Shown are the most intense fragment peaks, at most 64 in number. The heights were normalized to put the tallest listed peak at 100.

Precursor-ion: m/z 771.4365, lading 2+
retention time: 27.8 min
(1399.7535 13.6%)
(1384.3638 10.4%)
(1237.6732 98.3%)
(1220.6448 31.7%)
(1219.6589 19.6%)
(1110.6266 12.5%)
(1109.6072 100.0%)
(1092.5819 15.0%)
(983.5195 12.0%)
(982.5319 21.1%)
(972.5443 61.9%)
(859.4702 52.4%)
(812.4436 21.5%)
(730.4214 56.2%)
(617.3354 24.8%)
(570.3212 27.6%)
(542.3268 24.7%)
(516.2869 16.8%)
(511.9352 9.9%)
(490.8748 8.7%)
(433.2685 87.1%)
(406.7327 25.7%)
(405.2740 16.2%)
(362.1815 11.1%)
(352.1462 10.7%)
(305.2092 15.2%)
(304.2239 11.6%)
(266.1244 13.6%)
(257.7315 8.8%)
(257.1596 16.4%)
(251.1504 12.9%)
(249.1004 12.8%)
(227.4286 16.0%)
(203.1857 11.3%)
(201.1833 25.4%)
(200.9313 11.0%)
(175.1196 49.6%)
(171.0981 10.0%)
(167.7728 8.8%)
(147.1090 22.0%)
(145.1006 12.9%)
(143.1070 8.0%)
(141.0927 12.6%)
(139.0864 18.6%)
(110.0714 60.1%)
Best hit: [+304.2054]-QHLEITGGQVR, 99%
Modified residues: an iTRAQ 8-plex tag on the N-terminus; Molecular formula: C59[13C]7H112N21[15N]O20; Calculated monoisotopic mass: 1540.8628 Da; Precursor error: -2.8 ppm; Intensity explained: 57%; Bond coverage: 7 of 10; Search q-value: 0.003
Fragment ions:
* 110.0714 = imm H
* 175.1196 = y(1)
* 251.1504 = int HL
* 257.1596 = y(2)-NH3
* 305.2092 = intact tag
* 405.2740 = a(1)
* 433.2685 = b(1)
* 516.2869 = y(5)
* 542.3268 = a(2)
* 570.3212 = b(2)
* 617.3354 = y(6)
* 730.4214 = y(7)
* 812.4436 = b(4)
* 859.4702 = y(8)
* 972.5443 = y(9)
* 1092.5819 = y(10)-NH3
* 1109.6072 = y(10)

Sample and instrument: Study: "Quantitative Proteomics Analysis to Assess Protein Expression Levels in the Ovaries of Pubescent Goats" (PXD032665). Source organism: Capra hircus. Conditions of this sample: strain: Anhui white goat; material: ovary; itraq mix: prepubertal and pubertal ovaries. Enzymatic digestion was performed using trypsin. Acquisition was done on Q Exactive HF.